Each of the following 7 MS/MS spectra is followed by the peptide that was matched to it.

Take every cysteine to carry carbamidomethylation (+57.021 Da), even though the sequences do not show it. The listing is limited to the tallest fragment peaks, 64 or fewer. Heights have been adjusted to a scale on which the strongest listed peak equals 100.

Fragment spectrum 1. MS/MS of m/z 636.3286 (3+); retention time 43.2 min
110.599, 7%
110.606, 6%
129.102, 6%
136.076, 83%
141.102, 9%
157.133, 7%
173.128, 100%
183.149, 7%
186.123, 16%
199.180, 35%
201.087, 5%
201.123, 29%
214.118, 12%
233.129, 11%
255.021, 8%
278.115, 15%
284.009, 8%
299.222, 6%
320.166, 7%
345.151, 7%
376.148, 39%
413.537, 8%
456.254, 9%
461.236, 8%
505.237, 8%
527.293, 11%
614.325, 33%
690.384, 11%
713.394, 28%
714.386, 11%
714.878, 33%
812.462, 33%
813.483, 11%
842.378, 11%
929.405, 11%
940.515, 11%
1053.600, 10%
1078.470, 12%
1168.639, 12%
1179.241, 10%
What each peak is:
456.254	y4+
527.293	y5+ +A
614.325	y6+ +S
713.394	y7+ +V
812.462	y8+ +V
940.515	y9+ +Q
1053.600	y10+ +L
1168.639	y11+ +D
714.878	y13++ +PY
201.123	b2+ +SL
129.102	y1-H2O+
173.128	a2+
278.115	int(YN)
376.148	int(PYD)
136.076	imm Y
ID: SLYNPYDLQVVSAHTAK selected as M+1 - 0.90
Explained intensity: 64% | From protein: Dynein axonemal heavy chain 14 (DNAH14, Q0VDD8) | Measured neutral mass: 1905.964 Da (M+1 peak)

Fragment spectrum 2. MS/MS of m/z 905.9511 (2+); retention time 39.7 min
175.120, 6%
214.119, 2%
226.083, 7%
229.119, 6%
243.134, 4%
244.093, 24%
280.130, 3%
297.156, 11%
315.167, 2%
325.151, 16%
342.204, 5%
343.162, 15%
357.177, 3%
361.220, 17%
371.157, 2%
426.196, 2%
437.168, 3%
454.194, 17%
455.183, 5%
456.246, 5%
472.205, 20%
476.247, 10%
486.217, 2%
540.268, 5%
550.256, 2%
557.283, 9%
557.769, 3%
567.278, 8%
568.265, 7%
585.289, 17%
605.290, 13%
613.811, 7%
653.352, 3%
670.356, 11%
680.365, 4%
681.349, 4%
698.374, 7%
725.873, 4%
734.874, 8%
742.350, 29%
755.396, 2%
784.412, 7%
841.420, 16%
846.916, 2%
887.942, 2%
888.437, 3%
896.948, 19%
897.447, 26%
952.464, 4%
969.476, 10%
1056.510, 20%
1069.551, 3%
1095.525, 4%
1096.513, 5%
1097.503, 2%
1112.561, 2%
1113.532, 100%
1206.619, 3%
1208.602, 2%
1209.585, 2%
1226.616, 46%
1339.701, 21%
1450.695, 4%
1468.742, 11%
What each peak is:
175.120	y1+ +R
361.220	y3+ +SV
476.247	y4+ +D
605.290	y5+ +Q[+0.9840]
742.350	y6+ +H
841.420	y7+ +V
969.476	y8+ +Q
1056.510	y9+ +S
1113.532	y10+ +G
1226.616	y11+ +L
613.811	y11++
1339.701	y12+ +L
670.356	y12++
1468.742	y13+ +E
734.874	y13++
784.412	y14++ +V
244.093	b2+ +EN
343.162	b3+ +V
472.205	b4+ +E
585.289	b5+ +L
698.374	b6+ +L
755.396	b7+ +G
1069.551	b10+ +SQV
1206.619	b11+ +H
1450.695	b13+ +Q[+0.9840]D
1095.525	y10-H2O+
1096.513	y10-NH3+
1208.602	y11-H2O+
1209.585	y11-NH3+
725.873	y13-H2O++
226.083	b2-H2O+
325.151	b3-H2O+
454.194	b4-H2O+
455.183	b4-NH3+
567.278	b5-H2O+
568.265	b5-NH3+
680.365	b6-H2O+
681.349	b6-NH3+
315.167	a3+
896.948	prec-H2O++
897.447	prec-NH3++
214.119	int(NV)
229.119	int(VE)
243.134	int(EL)
342.204	int(VEL)
456.246	int(NVEL)
ID: ENVELLGSQVHQ[+0.9840]DSVR - 0.99
Precursor error: +1.1 ppm | Explained intensity: 90% | From protein: Transmembrane protein 44 (TMEM44, Q2T9K0) | Measured neutral mass: 1809.888 Da

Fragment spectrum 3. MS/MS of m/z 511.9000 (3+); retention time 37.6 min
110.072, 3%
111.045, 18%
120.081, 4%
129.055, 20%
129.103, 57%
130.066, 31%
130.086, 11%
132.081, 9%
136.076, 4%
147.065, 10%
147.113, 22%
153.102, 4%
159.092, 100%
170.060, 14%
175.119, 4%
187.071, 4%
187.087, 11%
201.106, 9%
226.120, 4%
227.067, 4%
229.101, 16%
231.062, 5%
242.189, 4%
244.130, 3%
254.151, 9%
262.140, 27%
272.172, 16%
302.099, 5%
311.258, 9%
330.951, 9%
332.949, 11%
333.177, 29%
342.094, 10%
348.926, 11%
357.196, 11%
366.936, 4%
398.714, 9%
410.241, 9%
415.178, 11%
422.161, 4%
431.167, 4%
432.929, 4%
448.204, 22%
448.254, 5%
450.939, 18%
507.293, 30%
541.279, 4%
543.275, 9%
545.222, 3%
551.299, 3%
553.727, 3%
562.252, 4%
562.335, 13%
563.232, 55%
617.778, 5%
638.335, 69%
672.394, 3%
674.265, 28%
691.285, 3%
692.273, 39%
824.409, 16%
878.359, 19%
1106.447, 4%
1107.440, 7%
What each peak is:
147.113	y1+ +K
262.140	y2+ +N[+0.9840]
333.177	y3+ +A
448.204	y4+ +D
563.232	y5+ +D
692.273	y6+ +E
878.359	y7+ +W
1106.447	y9+ +PM
553.727	y9++
617.778	y10++ +K
187.071	b2+ +EG
129.103	y1-H2O+
130.086	y1-NH3+
244.130	y2-H2O+
545.222	y5-H2O+
674.265	y6-H2O+
431.167	y7-NH3++
410.241	b4-H2O+
507.293	b5-H2O+
254.151	b5-H2O++
638.335	b6-H2O+
824.409	b7-H2O+
201.106	int(PM-CO)
229.101	int(PM)
231.062	int(DD)
242.189	int(IK)
302.099	int(DDA)
357.196	int(KPM)
415.178	int(PMW)
543.275	int(KPMW)
159.092	imm W
ID: EGIKPMWEDDAN[+0.9840]K - 0.99
Precursor error: -2.3 ppm | Explained intensity: 69% | From protein: Eukaryotic translation initiation factor 4E type 2 (EIF4E2, O60573) | Measured neutral mass: 1532.678 Da

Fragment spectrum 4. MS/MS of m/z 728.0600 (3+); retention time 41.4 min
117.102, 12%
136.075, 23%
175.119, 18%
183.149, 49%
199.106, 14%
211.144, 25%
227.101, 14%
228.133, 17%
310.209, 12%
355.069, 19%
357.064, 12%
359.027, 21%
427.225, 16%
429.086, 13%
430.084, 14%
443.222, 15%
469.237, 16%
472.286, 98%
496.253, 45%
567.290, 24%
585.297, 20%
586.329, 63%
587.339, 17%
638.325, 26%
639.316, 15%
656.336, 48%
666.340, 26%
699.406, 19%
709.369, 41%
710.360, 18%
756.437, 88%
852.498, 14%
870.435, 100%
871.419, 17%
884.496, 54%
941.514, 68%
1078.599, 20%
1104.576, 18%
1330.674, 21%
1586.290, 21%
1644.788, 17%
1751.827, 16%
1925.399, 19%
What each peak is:
175.119	y1+ +R
472.286	y4+ +PIS
586.329	y5+ +N
699.406	y6+ +I
756.437	y7+ +G
884.496	y8+ +Q
941.514	y9+ +G
1104.576	y10+ +Y
1330.674	y12+ +PE
211.144	b2+ +PI
310.209	b3+ +V
228.133	y4-NH3++
183.149	a2+
199.106	int(PE-CO)
227.101	int(PE)
136.075	imm Y
ID: PIVKPQTSPEYGQGINPISR selected as M+1 - 0.90
Explained intensity: 48% | From protein: Double-stranded RNA-binding protein Staufen homolog 1 (STAU1, O95793) | Measured neutral mass: 2181.158 Da (M+1 peak)

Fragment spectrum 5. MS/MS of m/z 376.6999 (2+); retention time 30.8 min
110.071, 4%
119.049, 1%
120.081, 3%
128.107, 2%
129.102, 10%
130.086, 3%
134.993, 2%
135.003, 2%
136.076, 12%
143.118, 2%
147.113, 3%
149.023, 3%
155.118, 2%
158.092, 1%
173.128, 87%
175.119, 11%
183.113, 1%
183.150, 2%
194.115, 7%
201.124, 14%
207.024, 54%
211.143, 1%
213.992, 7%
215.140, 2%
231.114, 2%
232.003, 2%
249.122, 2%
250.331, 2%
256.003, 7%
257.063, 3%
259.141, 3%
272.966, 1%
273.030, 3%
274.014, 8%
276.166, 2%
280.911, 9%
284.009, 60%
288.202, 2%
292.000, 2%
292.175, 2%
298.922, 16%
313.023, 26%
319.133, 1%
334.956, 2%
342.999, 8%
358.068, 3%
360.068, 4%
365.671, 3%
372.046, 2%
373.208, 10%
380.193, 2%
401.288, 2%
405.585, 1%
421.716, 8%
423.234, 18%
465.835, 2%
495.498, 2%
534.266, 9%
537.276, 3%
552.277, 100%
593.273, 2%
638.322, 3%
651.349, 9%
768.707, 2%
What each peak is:
175.119	y1+ +R
276.166	y2+ +T
423.234	y3+ +F
552.277	y4+ +E
651.349	y5+ +V
201.124	b2+ +TV
158.092	y1-NH3+
259.141	y2-NH3+
534.266	y4-H2O+
183.113	b2-H2O+
173.128	a2+
231.114	int(FT-H2O)
249.122	int(FT)
120.081	imm F
ID: TVEFTR - 0.99
Precursor error: -1.6 ppm | Explained intensity: 45% | Measured neutral mass: 751.385 Da

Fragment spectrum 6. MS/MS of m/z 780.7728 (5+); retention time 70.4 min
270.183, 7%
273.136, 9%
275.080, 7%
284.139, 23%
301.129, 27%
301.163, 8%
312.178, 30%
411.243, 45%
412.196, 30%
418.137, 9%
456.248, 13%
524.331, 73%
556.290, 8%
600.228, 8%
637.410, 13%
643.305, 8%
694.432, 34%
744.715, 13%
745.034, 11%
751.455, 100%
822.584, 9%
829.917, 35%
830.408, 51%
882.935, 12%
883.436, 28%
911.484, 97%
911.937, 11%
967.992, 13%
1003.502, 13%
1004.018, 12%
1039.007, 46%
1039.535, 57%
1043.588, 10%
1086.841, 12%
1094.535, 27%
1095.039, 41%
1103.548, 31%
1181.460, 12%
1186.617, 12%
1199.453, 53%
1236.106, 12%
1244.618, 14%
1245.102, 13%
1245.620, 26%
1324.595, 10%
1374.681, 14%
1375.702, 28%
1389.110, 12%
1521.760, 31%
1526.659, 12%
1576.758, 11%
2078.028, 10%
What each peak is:
312.178	y2+ +HR
411.243	y3+ +V
524.331	y4+ +L
637.410	y5+ +I
694.432	y6+ +G
751.455	y7+ +G
911.484	y8+ +C
456.248	y8++
1039.535	y9+ +Q
1186.617	y10+ +F
1374.681	y12+ +ST
1521.760	y13+ +F
829.917	y14++ +H
967.992	y16++ +LY
1003.502	y17++ +A
1039.007	y18++ +A
1244.618	y21++ +PWQ
270.183	b3+ +IVG
1094.535	y19-NH3++
1236.106	y21-NH3++
273.136	int(YH-CO)
275.080	int(CGG)
284.139	int(PW)
301.129	int(YH)
412.196	int(QPW)
418.137	int(CEQ)
1095.039	y19-NH3++ isotope
ID: IVGGWECEQHSQPWQAALYHFSTFQCGGILVHR selected as M+1 - 0.90
Explained intensity: 67% | From protein: Kallikrein-1 (KLK1, P06870) | Measured neutral mass: 3898.828 Da (M+1 peak)

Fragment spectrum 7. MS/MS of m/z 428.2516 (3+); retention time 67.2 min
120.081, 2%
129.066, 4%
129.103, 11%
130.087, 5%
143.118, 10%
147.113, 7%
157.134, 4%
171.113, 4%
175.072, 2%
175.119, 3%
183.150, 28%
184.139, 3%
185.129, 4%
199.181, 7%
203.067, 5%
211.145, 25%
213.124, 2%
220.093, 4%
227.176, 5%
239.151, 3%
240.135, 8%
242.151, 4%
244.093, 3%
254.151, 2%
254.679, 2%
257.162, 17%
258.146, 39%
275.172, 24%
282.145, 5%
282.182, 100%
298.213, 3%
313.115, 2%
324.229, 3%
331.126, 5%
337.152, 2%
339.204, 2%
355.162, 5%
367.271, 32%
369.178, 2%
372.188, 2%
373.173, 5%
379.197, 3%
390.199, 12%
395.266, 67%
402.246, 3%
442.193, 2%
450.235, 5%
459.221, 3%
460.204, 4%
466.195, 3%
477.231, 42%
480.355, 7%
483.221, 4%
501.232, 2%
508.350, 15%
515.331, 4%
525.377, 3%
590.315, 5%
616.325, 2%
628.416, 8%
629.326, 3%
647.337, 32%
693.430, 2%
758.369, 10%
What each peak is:
147.113	y1+ +K
275.172	y2+ +Q
390.199	y3+ +D
477.231	y4+ +S
590.315	y5+ +L
647.337	y6+ +G
211.145	b2+ +PI
282.182	b3+ +A
395.266	b4+ +I
508.350	b5+ +L
693.430	b7+ +QG
129.103	y1-H2O+
130.087	y1-NH3+
257.162	y2-H2O+
258.146	y2-NH3+
372.188	y3-H2O+
373.173	y3-NH3+
459.221	y4-H2O+
460.204	y4-NH3+
629.326	y6-H2O+
758.369	y7-NH3+
379.197	y7-H2O++
183.150	a2+
367.271	a4+
480.355	a5+
143.118	int(GL-CO)
157.134	int(IA-CO)
171.113	int(GL)
175.072	int(SD-CO)
185.129	int(IA)
199.181	int(IL-CO)
203.067	int(SD)
227.176	int(IL)
242.151	int(LQ)
244.093	int(DQ)
298.213	int(IAI)
313.115	int(SDQ-H2O)
331.126	int(SDQ)
ID: PIAILQGLSDQK - 0.99
Precursor error: +2.9 ppm | Explained intensity: 86% | From protein: Titin (TTN, Q8WZ42) | Measured neutral mass: 1281.733 Da

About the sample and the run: The sample was sourced from Homo sapiens. The protease here was trypsin. Fragmented using HCD.